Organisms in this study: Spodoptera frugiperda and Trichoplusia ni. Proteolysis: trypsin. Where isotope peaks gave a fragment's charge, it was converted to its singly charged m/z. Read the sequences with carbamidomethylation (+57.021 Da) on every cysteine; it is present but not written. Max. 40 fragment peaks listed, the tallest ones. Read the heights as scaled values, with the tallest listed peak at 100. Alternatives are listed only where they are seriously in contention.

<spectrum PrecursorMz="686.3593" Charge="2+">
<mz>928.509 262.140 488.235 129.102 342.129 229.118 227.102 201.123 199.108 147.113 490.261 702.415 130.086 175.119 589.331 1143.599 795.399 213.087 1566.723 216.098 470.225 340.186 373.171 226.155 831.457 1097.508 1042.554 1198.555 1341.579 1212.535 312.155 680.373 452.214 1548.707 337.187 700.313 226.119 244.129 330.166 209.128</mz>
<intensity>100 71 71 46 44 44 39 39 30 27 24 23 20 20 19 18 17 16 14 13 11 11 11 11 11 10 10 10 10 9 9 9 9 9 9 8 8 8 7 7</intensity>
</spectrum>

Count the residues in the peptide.
It has 12 residues.

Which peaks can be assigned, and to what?
175.12 y1, 490.26 y4, 589.33 y5, 702.42 y6, 831.46 y7, 928.51 y8, 1042.55 y9, 1143.60 y10, 229.12 b2, 330.17 b3, 312.16 b3-H2O, 201.12 a2, 340.19 int PEL

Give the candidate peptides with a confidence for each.
VETNPELVSVER
Confidence: firm, 99%
Also possible: -